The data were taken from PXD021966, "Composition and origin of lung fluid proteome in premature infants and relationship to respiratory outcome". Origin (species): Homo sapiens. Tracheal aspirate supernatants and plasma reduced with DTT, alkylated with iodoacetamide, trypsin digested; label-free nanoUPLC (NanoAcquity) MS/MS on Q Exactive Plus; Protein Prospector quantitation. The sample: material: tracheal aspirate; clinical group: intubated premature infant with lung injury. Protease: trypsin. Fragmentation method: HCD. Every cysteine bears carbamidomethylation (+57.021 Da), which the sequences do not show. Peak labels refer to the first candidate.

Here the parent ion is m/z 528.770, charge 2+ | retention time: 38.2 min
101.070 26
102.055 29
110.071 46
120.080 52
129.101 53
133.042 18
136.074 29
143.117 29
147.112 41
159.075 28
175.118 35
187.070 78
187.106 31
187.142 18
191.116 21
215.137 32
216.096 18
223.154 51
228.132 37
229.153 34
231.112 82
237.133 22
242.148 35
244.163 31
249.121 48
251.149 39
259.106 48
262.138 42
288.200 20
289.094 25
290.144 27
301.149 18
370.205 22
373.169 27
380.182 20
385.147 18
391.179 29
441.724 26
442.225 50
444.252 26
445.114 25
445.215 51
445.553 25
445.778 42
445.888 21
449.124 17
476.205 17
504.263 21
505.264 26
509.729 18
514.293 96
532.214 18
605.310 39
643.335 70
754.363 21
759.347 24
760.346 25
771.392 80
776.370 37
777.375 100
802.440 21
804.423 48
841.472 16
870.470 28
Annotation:
- 101.070: imm. Q
- 102.055: imm. E
- 159.075: a2
- 175.118: y1
- 187.070: b2
- 288.200: y2
- 514.293: y4
- 643.335: y5
- 754.363: y6-NH3
- 771.392: y6
Best match: GEVQEPELR (prob. 99%)
Modifications: none
Elemental formula: C44H73N13O17
Explained intensity: 22%
Bonds covered: 6 of 8
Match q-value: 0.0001
Protein match: Zinc-alpha-2-glycoprotein (AZGP1, P25311)
Location: 243-251
Taxon: Homo sapiens
Termini: one end was not made by the enzyme